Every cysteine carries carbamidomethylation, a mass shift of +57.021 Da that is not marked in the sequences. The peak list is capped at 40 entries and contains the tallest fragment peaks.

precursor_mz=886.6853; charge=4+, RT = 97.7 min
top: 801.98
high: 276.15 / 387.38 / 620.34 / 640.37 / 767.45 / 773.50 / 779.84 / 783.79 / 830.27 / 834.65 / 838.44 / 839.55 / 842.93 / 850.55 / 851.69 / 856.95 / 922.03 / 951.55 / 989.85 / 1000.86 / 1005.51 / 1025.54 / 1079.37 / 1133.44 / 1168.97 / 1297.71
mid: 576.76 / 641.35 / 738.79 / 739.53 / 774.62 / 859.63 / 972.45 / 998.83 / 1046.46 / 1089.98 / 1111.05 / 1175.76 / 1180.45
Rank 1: FQSSAVM[Oxidation]ALQEASEAYLVGLFE[Methyl]DTNLCAIHAK - very low; else FQSSAVM[Oxidation]ALQEASEAYLVGLFED[Methyl]TNLCAIHAK - very low
Precursor neutral mass: 3542.712 Da
Peak identities for the first candidate:
- b2, 276.15
- b6, 620.34
- b12++, 640.37
- b7, 767.45
- y13++, 773.50
- y14++, 801.98
- b8, 838.44
- b8 isotope, 839.55
- y15++, 851.69
- b17++, 922.03
- b9, 951.55
- y17++, 989.85
- y20++, 1133.44
- y21++, 1168.97

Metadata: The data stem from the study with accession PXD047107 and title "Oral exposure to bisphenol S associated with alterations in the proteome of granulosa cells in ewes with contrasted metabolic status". The sample comes from Ovis aries. Experimental condition: strain: Ile-de-France; material: granulosa cells from preovulatory follicles; fraction: gel band 4. Enzyme: trypsin. Instrument: LTQ Orbitrap Velos. Fragments were measured at unit resolution, so match them within 0.5 m/z.